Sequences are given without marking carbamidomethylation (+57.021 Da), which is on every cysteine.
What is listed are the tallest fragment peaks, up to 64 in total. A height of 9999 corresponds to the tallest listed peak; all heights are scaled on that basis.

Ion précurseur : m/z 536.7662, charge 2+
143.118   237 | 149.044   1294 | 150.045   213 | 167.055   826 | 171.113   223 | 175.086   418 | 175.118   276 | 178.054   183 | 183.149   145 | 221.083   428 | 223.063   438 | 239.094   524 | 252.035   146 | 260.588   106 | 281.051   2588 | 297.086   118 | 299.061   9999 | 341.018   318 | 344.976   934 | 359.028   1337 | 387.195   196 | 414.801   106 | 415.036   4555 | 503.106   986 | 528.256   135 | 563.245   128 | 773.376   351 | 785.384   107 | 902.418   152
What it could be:
1. AVEPITDGDR (highly likely, 90%)
PTMs: none | Elemental formula: C44H73N13O18 | Calculated monoisotopic mass: 1071.5197 Da | Precursor error: -1.7 ppm | Bond coverage: 4 of 9 | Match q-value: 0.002 | Source protein: Relative of woc, isoform C (row, A0A0B4KER0) | Protein's organism: Drosophila melanogaster | Measured neutral mass: 1071.518 Da
Assigned peaks:
143.118   237 a2 | 149.044   1294 ? | 150.045   213 ? | 167.055   826 ? | 171.113   223 b2 | 175.086   418 ? | 175.118   276 y1 | 178.054   183 ? | 183.149   145 ? | 221.083   428 ? | 223.063   438 ? | 239.094   524 ? | 252.035   146 ? | 260.588   106 ? | 281.051   2588 ? | 297.086   118 ? | 299.061   9999 ? | 341.018   318 ? | 344.976   934 ? | 359.028   1337 ? | 387.195   196 y7(2+) | 414.801   106 ? | 415.036   4555 ? | 503.106   986 ? | 528.256   135 p-NH3(2+) | 563.245   128 y5 | 773.376   351 y7 | 785.384   107 ? | 902.418   152 y8

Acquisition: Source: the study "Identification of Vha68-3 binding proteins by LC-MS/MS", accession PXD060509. The sample is from Drosophila melanogaster. HA-tag immunoprecipitation from transfected S2 cells; SDS-PAGE, in-gel trypsin digestion, StageTip desalting; Easy-nLC 1200 C18 nanoLC, Orbitrap Fusion Lumos DDA with HCD; label-free quantification. Digestion enzyme: trypsin. The mass spectrometer used for acquisition was Orbitrap Fusion Lumos. Peaks come from MaxQuant's processed lists, in which most multiply charged fragments are given as 1+.